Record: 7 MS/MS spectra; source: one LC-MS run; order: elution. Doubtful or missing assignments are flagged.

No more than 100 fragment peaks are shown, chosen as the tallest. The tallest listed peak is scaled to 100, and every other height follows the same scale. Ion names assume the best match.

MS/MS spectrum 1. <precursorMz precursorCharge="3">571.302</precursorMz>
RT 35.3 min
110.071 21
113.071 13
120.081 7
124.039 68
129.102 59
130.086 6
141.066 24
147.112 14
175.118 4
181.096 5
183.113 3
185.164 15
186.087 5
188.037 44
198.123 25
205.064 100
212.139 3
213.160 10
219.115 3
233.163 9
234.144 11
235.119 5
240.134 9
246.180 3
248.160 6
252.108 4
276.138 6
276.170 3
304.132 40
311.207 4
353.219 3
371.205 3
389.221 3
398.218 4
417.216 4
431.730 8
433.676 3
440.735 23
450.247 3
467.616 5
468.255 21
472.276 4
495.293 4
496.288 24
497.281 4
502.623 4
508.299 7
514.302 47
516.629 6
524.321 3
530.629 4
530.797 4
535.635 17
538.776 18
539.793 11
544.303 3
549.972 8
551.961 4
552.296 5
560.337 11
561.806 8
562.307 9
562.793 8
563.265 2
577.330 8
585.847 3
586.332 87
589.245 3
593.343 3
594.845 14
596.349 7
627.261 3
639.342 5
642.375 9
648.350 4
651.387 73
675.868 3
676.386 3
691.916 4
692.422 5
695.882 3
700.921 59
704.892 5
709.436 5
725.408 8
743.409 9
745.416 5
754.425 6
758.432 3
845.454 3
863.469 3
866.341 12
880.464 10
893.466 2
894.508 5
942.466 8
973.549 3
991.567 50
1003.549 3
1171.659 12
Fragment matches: no assignments
Match: unknown

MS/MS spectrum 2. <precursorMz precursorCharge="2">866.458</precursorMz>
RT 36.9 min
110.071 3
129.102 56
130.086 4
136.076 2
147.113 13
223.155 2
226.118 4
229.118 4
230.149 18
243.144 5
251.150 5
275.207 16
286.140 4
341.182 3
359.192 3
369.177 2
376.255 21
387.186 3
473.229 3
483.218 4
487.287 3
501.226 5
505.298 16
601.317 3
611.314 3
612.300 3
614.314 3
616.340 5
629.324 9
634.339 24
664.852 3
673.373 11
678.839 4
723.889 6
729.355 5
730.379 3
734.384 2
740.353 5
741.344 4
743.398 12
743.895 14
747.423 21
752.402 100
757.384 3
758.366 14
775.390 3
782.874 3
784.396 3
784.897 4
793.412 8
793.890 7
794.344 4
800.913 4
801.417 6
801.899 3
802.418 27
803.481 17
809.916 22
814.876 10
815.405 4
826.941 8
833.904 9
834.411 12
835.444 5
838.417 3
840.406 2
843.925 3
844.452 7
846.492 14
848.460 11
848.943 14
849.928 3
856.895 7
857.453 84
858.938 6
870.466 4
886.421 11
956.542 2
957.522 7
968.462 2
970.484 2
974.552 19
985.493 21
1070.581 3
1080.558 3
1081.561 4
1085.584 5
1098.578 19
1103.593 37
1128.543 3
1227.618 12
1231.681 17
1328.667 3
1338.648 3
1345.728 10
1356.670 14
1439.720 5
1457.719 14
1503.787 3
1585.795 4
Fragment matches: 147.113: y(1)+; 275.207: y(2)+; 376.255: y(3)+; 505.298: y(4)+; 634.339: y(5)+; 747.423: y(6)+; 846.492: y(7)+; 974.552: y(8)+; 1103.593: y(9)+; 1231.681: y(10)+; 1345.728: y(11)+; 673.373: y(11)++; 723.889: y(12)++; 1503.787: y(13)+; 752.402: y(13)++; 809.916: y(14)++; 229.118: b(2)+; 286.140: b(3)+; 387.186: b(4)+; 501.226: b(5)+; 629.324: b(6)+; 758.366: b(7)+; 886.421: b(8)+; 985.493: b(9)+; 1098.578: b(10)+; 1227.618: b(11)+; 614.314: b(11)++; 1356.670: b(12)+; 678.839: b(12)++; 1457.719: b(13)+; 729.355: b(13)++; 1585.795: b(14)+; 793.412: b(14)++; 129.102: y(1)-H2O+; 130.086: y(1)-NH3+; 487.287: y(4)-H2O+; 956.542: y(8)-H2O+; 957.522: y(8)-NH3+; 1085.584: y(9)-H2O+; 664.852: y(11)-NH3++; 743.398: y(13)-H2O++; 743.895: y(13)-NH3++; 800.913: y(14)-H2O++; 369.177: b(4)-H2O+; 483.218: b(5)-H2O+; 611.314: b(6)-H2O+; 612.300: b(6)-NH3+; 740.353: b(7)-H2O+; 741.344: b(7)-NH3+; 968.462: b(9)-NH3+; 1080.558: b(10)-H2O+; 1338.648: b(12)-H2O+; 784.396: b(14)-H2O++; 784.897: b(14)-NH3++; 359.192: a(4)+; 1070.581: a(10)+; 1328.667: a(12)+; 857.453: precursor-H2O++; 230.149: TK internal; 243.144: NK internal; 801.417: y(14)-H2O++ M+1
Match: LN(deam)GTNKEQVIEETKK
Confidence in the match: confident
Alternatives: nothing close
Monoisotopic mass: 1730.9050 Da
Matched intensity: 77%
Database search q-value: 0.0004
Protein: Chaperone protein ClpB (clpB, A0A139KML2)

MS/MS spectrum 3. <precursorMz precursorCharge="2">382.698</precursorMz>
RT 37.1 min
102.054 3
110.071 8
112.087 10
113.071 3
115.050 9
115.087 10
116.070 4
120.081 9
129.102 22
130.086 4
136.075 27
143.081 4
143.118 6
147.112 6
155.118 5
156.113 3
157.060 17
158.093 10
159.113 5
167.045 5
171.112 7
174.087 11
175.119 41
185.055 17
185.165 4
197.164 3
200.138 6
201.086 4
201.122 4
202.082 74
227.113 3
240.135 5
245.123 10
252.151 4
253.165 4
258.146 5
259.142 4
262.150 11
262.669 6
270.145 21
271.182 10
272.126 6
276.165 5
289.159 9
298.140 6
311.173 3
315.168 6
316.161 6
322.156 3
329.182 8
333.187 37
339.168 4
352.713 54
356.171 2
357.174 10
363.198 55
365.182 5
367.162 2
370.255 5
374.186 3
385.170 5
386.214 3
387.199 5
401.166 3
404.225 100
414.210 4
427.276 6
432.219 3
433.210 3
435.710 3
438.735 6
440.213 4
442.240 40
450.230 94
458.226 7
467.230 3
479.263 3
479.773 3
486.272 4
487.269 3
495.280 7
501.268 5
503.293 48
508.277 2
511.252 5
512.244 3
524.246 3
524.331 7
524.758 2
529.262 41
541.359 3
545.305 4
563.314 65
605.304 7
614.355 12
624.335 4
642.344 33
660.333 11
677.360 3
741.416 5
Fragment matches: 175.119: y(1)+; 276.165: y(2)+; 363.198: y(3)+; 450.230: y(4)+; 563.314: y(5)+; 677.360: y(6)+; 202.082: b(2)+; 315.168: b(3)+; 158.093: y(1)-NH3+; 259.142: y(2)-NH3+; 432.219: y(4)-H2O+; 545.305: y(5)-H2O+; 660.333: y(6)-NH3+; 185.055: b(2)-NH3+; 298.140: b(3)-NH3+; 385.170: b(4)-NH3+; 174.087: a(2)+; 374.186: precursor-NH3++; 112.087: immonium R-NH3
Match: SNLSSTR
Confidence in the match: confident
Alternatives: nothing close
Monoisotopic mass: 763.3824 Da
Matched intensity: 35%
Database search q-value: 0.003

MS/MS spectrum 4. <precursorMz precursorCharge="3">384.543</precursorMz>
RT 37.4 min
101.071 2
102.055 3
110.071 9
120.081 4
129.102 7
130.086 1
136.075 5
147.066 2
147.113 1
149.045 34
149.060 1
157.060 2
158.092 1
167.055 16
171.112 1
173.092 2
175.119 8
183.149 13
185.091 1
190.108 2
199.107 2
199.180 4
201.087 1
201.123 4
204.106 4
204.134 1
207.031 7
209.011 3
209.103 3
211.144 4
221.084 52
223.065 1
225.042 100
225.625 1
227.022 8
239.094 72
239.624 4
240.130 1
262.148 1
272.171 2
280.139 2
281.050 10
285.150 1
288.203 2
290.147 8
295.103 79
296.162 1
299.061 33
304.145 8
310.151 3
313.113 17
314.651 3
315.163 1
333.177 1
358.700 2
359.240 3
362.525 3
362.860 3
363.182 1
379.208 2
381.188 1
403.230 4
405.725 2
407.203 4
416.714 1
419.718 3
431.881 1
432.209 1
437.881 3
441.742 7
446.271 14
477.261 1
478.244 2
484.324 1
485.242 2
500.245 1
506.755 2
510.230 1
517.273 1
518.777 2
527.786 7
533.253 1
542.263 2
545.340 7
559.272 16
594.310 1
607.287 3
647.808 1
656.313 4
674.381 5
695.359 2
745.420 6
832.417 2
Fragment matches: 175.119: y(1)+; 288.203: y(2)+; 359.240: y(3)+; 446.271: y(4)+; 545.340: y(5)+; 674.381: y(6)+; 745.420: y(7)+; 441.742: y(8)++; 477.261: y(9)++; 527.786: y(10)++; 199.107: b(2)+; 407.203: b(4)+; 204.106: b(4)++; 478.244: b(5)+; 239.624: b(5)++; 607.287: b(6)+; 304.145: b(6)++; 158.092: y(1)-NH3+; 518.777: y(10)-H2O++; 171.112: a(2)+; 379.208: a(4)+; 102.055: immonium E; 110.071: immonium H
Match: PTAHAEVSAIR
Confidence in the match: probable
Alternatives: nothing close
Monoisotopic mass: 1150.6095 Da
Matched intensity: 15%
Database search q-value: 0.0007

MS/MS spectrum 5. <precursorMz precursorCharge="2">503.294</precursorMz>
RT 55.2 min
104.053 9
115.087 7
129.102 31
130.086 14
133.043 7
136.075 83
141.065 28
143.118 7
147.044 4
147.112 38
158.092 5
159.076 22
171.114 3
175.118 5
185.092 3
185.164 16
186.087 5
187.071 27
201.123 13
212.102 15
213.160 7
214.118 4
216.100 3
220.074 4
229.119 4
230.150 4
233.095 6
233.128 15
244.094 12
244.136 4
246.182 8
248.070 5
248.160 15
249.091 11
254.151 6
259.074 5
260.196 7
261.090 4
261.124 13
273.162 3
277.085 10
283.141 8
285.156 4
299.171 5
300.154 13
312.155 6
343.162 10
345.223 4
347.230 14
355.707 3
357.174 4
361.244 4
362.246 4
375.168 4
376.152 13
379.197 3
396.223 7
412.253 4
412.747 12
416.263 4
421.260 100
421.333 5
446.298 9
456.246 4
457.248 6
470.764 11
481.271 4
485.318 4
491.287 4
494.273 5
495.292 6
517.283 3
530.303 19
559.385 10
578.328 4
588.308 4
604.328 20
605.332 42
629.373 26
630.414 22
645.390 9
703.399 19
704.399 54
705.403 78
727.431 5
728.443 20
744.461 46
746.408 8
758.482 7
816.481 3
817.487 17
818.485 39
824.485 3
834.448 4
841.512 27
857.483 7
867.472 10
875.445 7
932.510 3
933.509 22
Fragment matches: 147.112: y(1)+; 246.182: y(2)+; 347.230: y(3)+; 446.298: y(4)+; 559.385: y(5)+; 630.414: y(6)+; 744.461: y(7)+; 841.512: y(8)+; 421.260: y(8)++; 261.124: b(2)+; 375.168: b(3)+; 129.102: y(1)-H2O+; 130.086: y(1)-NH3+; 727.431: y(7)-NH3+; 824.485: y(8)-NH3+; 412.253: y(8)-H2O++; 412.747: y(8)-NH3++; 233.128: a(2)+; 494.273: precursor-NH3++; 283.141: PNA internal; 299.171: NAL internal; 396.223: PNAL internal; 495.292: PNALV internal; 136.075: immonium Y
Match: YPNALVTVK with an M+1 precursor
Confidence in the match: confident
Alternatives: nothing close
Monoisotopic mass: 1003.5702 Da
Matched intensity: 37%
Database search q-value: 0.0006

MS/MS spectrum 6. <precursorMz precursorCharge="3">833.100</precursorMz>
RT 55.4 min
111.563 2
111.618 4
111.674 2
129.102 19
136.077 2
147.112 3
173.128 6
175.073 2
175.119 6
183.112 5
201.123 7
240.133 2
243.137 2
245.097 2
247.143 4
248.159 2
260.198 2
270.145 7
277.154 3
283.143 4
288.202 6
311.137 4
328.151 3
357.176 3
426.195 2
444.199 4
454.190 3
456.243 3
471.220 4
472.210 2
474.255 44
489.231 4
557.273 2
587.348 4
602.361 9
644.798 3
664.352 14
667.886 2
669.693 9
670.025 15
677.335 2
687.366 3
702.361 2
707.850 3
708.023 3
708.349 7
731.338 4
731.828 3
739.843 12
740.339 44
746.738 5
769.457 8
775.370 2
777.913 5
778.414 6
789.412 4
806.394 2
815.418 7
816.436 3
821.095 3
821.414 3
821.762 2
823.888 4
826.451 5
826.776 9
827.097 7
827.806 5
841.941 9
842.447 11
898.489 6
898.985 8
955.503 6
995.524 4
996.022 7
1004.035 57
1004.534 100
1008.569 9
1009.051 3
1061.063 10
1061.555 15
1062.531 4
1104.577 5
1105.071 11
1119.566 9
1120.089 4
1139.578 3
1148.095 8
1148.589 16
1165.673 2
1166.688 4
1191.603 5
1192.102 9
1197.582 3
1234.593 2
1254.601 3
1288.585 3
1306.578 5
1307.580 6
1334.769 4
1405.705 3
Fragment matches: 175.119: y(1)+; 288.202: y(2)+; 602.361: y(5)+; 664.352: y(11)++; 777.913: y(13)++; 841.941: y(14)++; 898.489: y(15)++; 955.503: y(16)++; 1004.035: y(17)++; 1061.063: y(18)++; 1104.577: y(19)++; 1148.095: y(20)++; 1191.603: y(21)++; 201.123: b(2)+; 489.231: b(5)+; 995.524: y(17)-NH3++; 1139.578: y(20)-NH3++; 183.112: b(2)-H2O+; 270.145: b(3)-H2O+; 357.176: b(4)-H2O+; 471.220: b(5)-H2O+; 816.436: b(15)-H2O++; 173.128: a(2)+; 778.414: y(13)++ M+1; 842.447: y(14)++ M+1; 898.985: y(15)++ M+1; 996.022: y(17)-NH3++ M+1; 1004.534: y(17)++ M+1; 1105.071: y(19)++ M+1; 1148.589: y(20)++ M+1; 1192.102: y(21)++ M+1
Match: LSSSNPNLQNIPIRDEDGKEIR with an M+2 precursor
Confidence in the match: confident
Alternatives: nothing close
Monoisotopic mass: 2494.2776 Da
Matched intensity: 48%
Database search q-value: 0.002
Protein: DNA polymerase I (polA, A0A6N2WWK5)

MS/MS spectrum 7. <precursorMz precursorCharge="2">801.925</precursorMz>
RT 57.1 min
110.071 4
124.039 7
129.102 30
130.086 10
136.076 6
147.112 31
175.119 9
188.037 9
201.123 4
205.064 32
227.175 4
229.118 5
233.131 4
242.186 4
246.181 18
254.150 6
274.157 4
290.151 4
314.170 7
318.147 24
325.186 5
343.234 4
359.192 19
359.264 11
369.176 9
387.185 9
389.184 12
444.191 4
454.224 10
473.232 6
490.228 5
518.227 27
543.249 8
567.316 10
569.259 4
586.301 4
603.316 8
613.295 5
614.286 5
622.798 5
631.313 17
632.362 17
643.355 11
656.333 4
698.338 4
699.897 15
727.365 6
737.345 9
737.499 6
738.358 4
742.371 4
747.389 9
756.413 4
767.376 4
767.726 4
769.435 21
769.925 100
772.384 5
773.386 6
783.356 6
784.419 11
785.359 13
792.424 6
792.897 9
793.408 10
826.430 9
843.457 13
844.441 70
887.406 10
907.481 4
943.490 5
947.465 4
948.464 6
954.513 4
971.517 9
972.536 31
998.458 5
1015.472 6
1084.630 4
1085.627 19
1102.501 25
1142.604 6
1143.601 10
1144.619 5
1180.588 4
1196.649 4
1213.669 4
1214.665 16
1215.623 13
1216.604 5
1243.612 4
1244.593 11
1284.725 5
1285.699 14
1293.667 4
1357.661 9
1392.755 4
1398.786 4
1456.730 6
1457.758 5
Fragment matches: 147.112: y(1)+; 246.181: y(2)+; 359.264: y(3)+; 632.362: y(6)+; 747.389: y(7)+; 844.441: y(8)+; 972.536: y(9)+; 1085.627: y(10)+; 1214.665: y(11)+; 1285.699: y(12)+; 643.355: y(12)++; 1398.786: y(13)+; 699.897: y(13)++; 205.064: b(2)+; 318.147: b(3)+; 389.184: b(4)+; 518.227: b(5)+; 631.313: b(6)+; 1244.593: b(12)+; 622.798: b(12)++; 1357.661: b(13)+; 1456.730: b(14)+; 129.102: y(1)-H2O+; 130.086: y(1)-NH3+; 826.430: y(8)-H2O+; 954.513: y(9)-H2O+; 1196.649: y(11)-H2O+; 254.150: b(3)-CH4SO+; 325.186: b(4)-CH4SO+; 567.316: b(6)-CH4SO+; 613.295: b(6)-H2O+; 742.371: b(7)-NH3+; 1180.588: b(12)-CH4SO+; 614.286: b(12)-NH3++; 1293.667: b(13)-CH4SO+; 290.151: a(3)+; 603.316: a(6)+; 769.925: precursor-CH4SO++; 793.408: precursor-NH3++; 201.123: DI-CO internal; 229.118: DI internal; 242.186: IK internal; 314.170: IAE internal; 387.185: GTDI internal
Match: GM(ox)IAEIKPN(deam)GTDIVK
Confidence in the match: confident
Alternatives: nothing close
Monoisotopic mass: 1601.8335 Da
Matched intensity: 63%
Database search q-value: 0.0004

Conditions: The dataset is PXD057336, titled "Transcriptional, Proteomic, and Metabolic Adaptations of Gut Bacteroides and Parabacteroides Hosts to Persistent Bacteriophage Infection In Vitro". For digestion, trypsin was used. The peptide ions were fragmented by HCD; the mass spectrometer was Orbitrap Exploris 480.